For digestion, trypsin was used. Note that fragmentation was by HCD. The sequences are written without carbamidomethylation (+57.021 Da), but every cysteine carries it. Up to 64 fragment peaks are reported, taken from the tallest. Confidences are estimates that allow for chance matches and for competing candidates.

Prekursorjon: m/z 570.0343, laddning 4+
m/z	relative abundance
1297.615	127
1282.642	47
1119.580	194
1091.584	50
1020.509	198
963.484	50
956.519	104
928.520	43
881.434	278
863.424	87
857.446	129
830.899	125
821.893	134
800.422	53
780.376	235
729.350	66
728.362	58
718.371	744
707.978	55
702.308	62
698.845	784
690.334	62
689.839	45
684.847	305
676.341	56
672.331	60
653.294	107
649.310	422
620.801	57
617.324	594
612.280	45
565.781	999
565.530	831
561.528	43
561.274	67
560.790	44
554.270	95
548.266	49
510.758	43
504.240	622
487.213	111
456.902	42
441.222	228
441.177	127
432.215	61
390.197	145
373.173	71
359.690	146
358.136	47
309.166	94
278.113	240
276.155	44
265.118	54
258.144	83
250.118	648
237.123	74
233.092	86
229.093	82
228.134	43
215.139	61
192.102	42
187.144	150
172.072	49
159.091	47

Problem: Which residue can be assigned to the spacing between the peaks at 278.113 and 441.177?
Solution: The residue matching the gap of 163.064 is tyrosine (Y), residue mass 163.063.

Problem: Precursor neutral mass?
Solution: Take the m/z, subtract 1.00728, multiply what remains by 4, and you get 2276.108 Da.

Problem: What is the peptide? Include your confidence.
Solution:
* NYYKLRTEGDGVYTLNNEK | 99%

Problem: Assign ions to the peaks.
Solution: {"187.14": "int. TL-CO", "215.14": "int. TL", "228.13": "int. LN", "229.09": "int. NN", "237.12": "int. YT-CO", "250.12": "a2", "258.14": "y2-H2O", "265.12": "int. YT", "276.16": "y2", "278.11": "b2", "309.17": "y5++", "358.14": "int. NNE", "359.69": "y6++", "373.17": "y3-NH3", "390.20": "y3", "432.22": "y7-H2O++", "441.18": "b3", "441.22": "y7++", "487.21": "y4-NH3", "504.24": "y4", "510.76": "y9-NH3++", "554.27": "b14+++", "565.53": "precursor-H2O++++", "565.78": "precursor-NH3++++", "617.32": "y5", "620.80": "b10++", "649.31": "b11++", "689.84": "b12-H2O++", "690.33": "b12-NH3++", "698.85": "b12++", "718.37": "y6", "780.38": "b13++", "821.89": "b14-H2O++", "830.90": "b14++", "863.42": "y7-H2O", "881.43": "y7", "963.48": "y8-NH3", "1297.62": "b11"}

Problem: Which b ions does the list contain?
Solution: b2, b3, b10, b11, b12, b13 and b14.

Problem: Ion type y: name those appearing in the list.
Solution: y2, y3, y4, y5, y6 and y7.

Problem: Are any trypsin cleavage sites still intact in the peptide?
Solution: 2, C-terminal to K4 and R6.

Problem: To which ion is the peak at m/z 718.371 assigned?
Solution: The peak at m/z 718.371 comes from y6, that is, the last 6 residues (TLNNEK), charge 1+.